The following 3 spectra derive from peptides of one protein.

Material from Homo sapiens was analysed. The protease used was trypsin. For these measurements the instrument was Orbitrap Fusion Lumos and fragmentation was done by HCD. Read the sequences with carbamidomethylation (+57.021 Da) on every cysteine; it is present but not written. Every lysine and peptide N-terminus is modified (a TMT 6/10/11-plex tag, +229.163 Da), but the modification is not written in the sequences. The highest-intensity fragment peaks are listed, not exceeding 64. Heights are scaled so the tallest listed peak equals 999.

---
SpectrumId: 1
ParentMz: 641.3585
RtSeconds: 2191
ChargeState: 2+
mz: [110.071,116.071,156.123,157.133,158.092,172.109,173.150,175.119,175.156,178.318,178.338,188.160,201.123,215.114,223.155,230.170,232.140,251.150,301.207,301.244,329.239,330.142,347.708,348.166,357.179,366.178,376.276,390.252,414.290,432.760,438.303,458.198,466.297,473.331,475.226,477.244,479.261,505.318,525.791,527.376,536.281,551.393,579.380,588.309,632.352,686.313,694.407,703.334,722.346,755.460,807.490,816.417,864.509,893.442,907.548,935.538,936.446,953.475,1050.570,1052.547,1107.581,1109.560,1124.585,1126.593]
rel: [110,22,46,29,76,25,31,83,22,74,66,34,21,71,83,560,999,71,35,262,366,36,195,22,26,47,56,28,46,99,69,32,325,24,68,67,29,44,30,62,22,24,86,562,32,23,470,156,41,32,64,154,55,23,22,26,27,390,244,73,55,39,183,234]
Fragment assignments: 175.119 -> y1, 232.140 -> y2, 475.226 -> y5, 588.309 -> y6, 703.334 -> y7, 816.417 -> y8, 953.475 -> y9, 477.244 -> y9++, 329.239 -> b1, 466.297 -> b2, 579.380 -> b3, 694.407 -> b4, 807.490 -> b5, 864.509 -> b6, 432.760 -> b6++, 935.538 -> b7, 1050.570 -> b8, 525.791 -> b8++, 1107.581 -> b9, 158.092 -> y1-NH3, 215.114 -> y2-NH3, 330.142 -> y3-NH3, 458.198 -> y5-NH3, 686.313 -> y7-NH3, 936.446 -> y9-NH3, 301.244 -> a1, 438.303 -> a2, 551.393 -> a3, 907.548 -> a7, 632.352 -> precursor-H2O++, 223.155 -> int. HI-CO, 251.150 -> int. HI, 357.179 -> int. DIGA, 366.178 -> int. HID, 479.261 -> int. HIDI, 110.071 -> immonium H, 230.170 -> whole tag
Putative peptide: VHIDIGADGR
Confidence: high

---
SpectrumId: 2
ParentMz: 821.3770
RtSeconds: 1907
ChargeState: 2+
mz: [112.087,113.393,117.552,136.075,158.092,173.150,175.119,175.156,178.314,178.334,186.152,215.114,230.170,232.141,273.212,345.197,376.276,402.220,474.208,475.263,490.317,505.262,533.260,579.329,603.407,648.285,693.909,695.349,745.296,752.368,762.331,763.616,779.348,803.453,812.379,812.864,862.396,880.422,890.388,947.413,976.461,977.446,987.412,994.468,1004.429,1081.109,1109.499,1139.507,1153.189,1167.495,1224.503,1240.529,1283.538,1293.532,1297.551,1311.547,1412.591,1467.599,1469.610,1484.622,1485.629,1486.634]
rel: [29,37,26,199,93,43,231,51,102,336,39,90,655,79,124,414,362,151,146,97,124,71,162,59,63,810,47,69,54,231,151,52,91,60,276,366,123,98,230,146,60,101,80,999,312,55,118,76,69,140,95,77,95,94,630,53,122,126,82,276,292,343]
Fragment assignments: 175.119 -> y1, 232.141 -> y2, 475.263 -> y5, 695.349 -> y7, 752.368 -> y8, 880.422 -> y9, 994.468 -> y10, 1109.499 -> y11, 1240.529 -> y12, 1297.551 -> y13, 345.197 -> b1, 402.220 -> b2, 533.260 -> b3, 648.285 -> b4, 762.331 -> b5, 890.388 -> b6, 947.413 -> b7, 1004.429 -> b8, 1167.495 -> b9, 1224.503 -> b10, 1311.547 -> b11, 158.092 -> y1-NH3, 215.114 -> y2-NH3, 976.461 -> y10-H2O, 977.446 -> y10-NH3, 745.296 -> b5-NH3, 987.412 -> b8-NH3, 1293.532 -> b11-H2O, 505.262 -> a3, 862.396 -> a6, 1139.507 -> a9, 812.379 -> precursor-H2O++, 812.864 -> precursor-NH3++, 112.087 -> immonium R-NH3, 136.075 -> immonium Y, 230.170 -> whole tag
Putative peptide: DGMDNQGGYGSVGR
Confidence: high

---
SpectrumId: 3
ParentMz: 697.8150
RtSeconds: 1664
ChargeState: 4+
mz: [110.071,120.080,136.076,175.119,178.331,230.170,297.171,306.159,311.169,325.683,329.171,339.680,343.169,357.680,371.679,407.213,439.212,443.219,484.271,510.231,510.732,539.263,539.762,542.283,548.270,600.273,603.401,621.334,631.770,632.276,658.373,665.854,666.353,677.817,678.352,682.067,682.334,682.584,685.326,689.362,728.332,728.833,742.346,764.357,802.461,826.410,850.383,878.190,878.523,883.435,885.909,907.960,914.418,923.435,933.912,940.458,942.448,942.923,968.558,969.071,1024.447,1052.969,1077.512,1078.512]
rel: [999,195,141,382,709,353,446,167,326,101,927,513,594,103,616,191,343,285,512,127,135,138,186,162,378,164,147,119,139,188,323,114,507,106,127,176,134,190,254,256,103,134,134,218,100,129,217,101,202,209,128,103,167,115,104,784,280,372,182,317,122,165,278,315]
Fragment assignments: 175.119 -> y1, 306.159 -> y2, 443.219 -> y3, 542.283 -> y4, 689.362 -> y5, 826.410 -> y6, 883.435 -> y7, 940.458 -> y8, 1077.512 -> y9, 539.263 -> y9++, 728.332 -> y13++, 548.270 -> b4, 685.326 -> b5, 343.169 -> b5++, 742.346 -> b6, 371.679 -> b6++, 510.231 -> b9++, 631.770 -> b12++, 923.435 -> y8-NH3, 933.912 -> y19-NH3++, 484.271 -> b4-CH4SO, 621.334 -> b5-CH4SO, 678.352 -> b6-CH4SO, 110.071 -> immonium H, 120.080 -> immonium F, 136.076 -> immonium Y, 230.170 -> whole tag, 510.732 -> b9++ isotope, 539.762 -> y9++ isotope, 632.276 -> b12++ isotope, 728.833 -> y13++ isotope, 1078.512 -> y9 isotope
Putative peptide: GM[Oxidation]GGHGYGGAGDASSGFHGGHFVHMR
Confidence: high

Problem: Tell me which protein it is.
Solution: Heterogeneous nuclear ribonucleoprotein H3 (HNRNPH3, P31942).

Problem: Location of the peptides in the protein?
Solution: GMGGHGYGGAGDASSGFHGGHFVHMR (175-200), VHIDIGADGR (223-232), DGMDNQGGYGSVGR (288-301).

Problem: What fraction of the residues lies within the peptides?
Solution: Out of 346 residues, 50; that is 14%.